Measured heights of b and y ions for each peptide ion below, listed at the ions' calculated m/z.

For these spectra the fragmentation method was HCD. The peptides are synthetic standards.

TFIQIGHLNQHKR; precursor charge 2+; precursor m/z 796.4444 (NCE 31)
175.119  39 "y1"
249.123  59 "b2"
303.214  11 "y2"
362.207  22 "b3"
440.273  7 "y3"
490.266  21 "b4"
495.273  12 "y8++"
551.815  20 "y9++"
568.331  10 "y4"
615.844  14 "y10++"
672.386  48 "y11++"
682.374  19 "y5"
745.921  5 "y12++"
795.458  21 "y6"
797.430  7 "b7"
910.515  5 "b8"
932.517  28 "y7"
989.539  100 "y8"
1102.623  37 "y9"
1152.616  7 "b10"
1230.681  31 "y10"
1343.766  11 "y11"
1417.770  11 "b12"

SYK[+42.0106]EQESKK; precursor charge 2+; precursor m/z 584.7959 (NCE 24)
147.113  19 "y1"
251.103  19 "b2"
275.208  7 "y2"
362.240  20 "y3"
421.208  38 "b3"
459.748  100 "y7++"
491.282  11 "y4"
541.280  32 "y8++"
550.251  11 "b4"
619.341  24 "y5"
678.309  5 "b5"
748.384  69 "y6"
807.352  10 "b6"
894.384  5 "b7"
918.489  86 "y7"
1022.479  6 "b8"

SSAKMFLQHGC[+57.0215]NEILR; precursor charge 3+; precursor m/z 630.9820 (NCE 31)
175.071  13 "b2"
175.119  21 "y1"
288.203  3 "y2"
374.203  6 "b4"
401.287  9 "y3"
499.745  54 "y8++"
505.244  11 "b5"
515.761  5 "b9++"
530.330  6 "y4"
544.271  11 "b10++"
563.775  3 "y9++"
620.317  21 "y10++"
624.287  2 "b11++"
644.373  10 "y5"
652.312  11 "b6"
693.851  47 "y11++"
745.829  6 "b13++"
759.371  100 "y12++"
765.396  11 "b7"
802.371  5 "b14++"
804.403  21 "y6"
823.419  32 "y13++"
858.937  22 "y14++"
861.425  100 "y7"
893.455  16 "b8"
902.453  5 "y15++"
998.484  48 "y8"
1126.542  9 "y9"
1239.626  2 "y10"

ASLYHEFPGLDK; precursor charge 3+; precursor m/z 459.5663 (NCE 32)
147.113  29 "y1"
159.076  24 "b2"
262.140  46 "y2"
265.153  15 "y5++"
375.224  8 "y3"
432.245  23 "y4"
471.738  100 "y8++"
529.298  89 "y5"
553.269  36 "y9++"
572.283  3 "b5"
609.811  12 "y10++"
653.327  25 "y11++"
676.366  31 "y6"
701.325  5 "b6"
805.409  28 "y7"
848.394  2 "b7"
942.468  18 "y8"
1105.531  5 "y9"

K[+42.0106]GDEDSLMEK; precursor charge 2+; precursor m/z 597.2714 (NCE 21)
147.113  39 "y1"
228.134  64 "b2"
276.155  63 "y2"
343.161  42 "b3"
407.196  65 "y3"
472.204  30 "b4"
520.280  14 "y4"
587.231  46 "b5"
607.312  58 "y5"
674.263  6 "b6"
722.339  55 "y6"
787.347  26 "b7"
851.382  40 "y7"
918.387  29 "b8"
966.408  98 "y8"
1023.430  100 "y9"
1047.430  29 "b9"

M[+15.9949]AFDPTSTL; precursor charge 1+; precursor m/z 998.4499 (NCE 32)
219.080  41 "b2"
233.150  6 "y2"
320.182  9 "y3"
366.148  40 "b3"
421.229  5 "y4"
481.175  57 "b4"
518.282  100 "y5"
578.228  3 "b5"
633.309  11 "y6"
679.276  9 "b6"
766.308  6 "b7"
867.355  7 "b8"

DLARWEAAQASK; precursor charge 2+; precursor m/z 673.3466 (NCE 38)
147.113  56 "y1"
229.118  27 "b2"
234.145  86 "y2"
300.155  8 "b3"
305.182  44 "y3"
386.193  5 "b6++"
421.711  19 "b7++"
433.241  7 "y4"
456.257  22 "b4"
457.230  14 "b8++"
504.278  8 "y5"
521.259  5 "b9++"
556.778  3 "b10++"
559.291  3 "y10++"
575.315  9 "y6"
615.833  14 "y11++"
642.336  7 "b5"
704.357  5 "y7"
771.378  58 "b6"
842.416  69 "b7"
890.437  7 "y8"
913.453  100 "b8"
1041.511  59 "b9"
1046.538  2 "y9"
1112.548  21 "b10"
1117.575  3 "y10"
1199.580  12 "b11"

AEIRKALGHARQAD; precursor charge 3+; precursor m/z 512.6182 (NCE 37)
134.045  22 "y1"
201.087  11 "b2"
205.082  8 "y2"
335.206  12 "b6++"
349.172  49 "y6++"
377.683  21 "y7++"
434.225  8 "y8++"
488.788  22 "b9++"
489.242  23 "y4"
560.279  100 "y5"
598.367  11 "b5"
666.386  12 "b12++"
668.384  29 "y12++"
669.404  20 "b6"
697.338  26 "y6"
732.905  13 "y13++"
754.359  54 "y7"
782.488  11 "b7"
839.510  19 "b8"

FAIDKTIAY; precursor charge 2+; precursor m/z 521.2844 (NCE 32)
182.081  100 "y1"
219.113  94 "b2"
253.118  43 "y2"
332.197  5 "b3"
366.202  2 "y3"
412.232  3 "y7++"
447.224  7 "b4"
467.250  4 "y4"
575.319  6 "b5"
595.345  11 "y5"
676.366  16 "b6"
710.372  29 "y6"
789.451  6 "b7"
823.456  30 "y7"
860.488  8 "b8"
894.493  11 "y8"